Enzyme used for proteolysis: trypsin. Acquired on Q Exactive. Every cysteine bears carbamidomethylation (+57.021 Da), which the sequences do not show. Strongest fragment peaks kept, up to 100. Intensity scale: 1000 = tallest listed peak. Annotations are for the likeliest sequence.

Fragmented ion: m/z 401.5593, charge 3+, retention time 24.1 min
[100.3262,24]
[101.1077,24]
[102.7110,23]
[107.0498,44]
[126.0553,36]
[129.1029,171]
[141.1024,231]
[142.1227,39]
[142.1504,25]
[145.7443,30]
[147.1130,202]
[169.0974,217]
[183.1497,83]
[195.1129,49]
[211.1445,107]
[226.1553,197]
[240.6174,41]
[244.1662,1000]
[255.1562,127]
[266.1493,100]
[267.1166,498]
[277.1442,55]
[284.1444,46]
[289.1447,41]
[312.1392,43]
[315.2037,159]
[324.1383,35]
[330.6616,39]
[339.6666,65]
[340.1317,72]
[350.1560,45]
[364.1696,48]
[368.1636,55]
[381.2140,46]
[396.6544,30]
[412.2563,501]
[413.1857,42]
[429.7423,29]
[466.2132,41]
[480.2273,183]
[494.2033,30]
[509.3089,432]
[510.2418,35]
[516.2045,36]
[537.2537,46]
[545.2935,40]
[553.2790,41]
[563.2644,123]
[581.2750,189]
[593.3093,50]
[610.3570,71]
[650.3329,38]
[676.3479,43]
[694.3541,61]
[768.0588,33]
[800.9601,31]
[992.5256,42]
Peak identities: 147.1130 [y1 +K], 244.1662 [y2 +P], 315.2037 [y3 +A], 412.2563 [y4 +P], 509.3089 [y5 +P], 255.1562 [y5++], 694.3541 [b7], 129.1029 [y1-H2O], 226.1553 [y2-H2O], 676.3479 [b7-H2O], 141.1024 [int AP-CO], 169.0974 [int AP], 195.1129 [int PP], 266.1493 [int PPA], 101.1077 [imm(K)]
Match: [Gln->pyro-Glu]-QAPQASKPPAPK, probability 0.90
Chemical formula: C54H87N15O16
Calculated monoisotopic mass: 1201.6455 Da
Mass error: +8.8 ppm
Intensity explained: 57%
Backbone bonds with an ion: 5 of 11
Precursor neutral mass: 1201.656 Da
Residues the ladder does not order: Q1-K7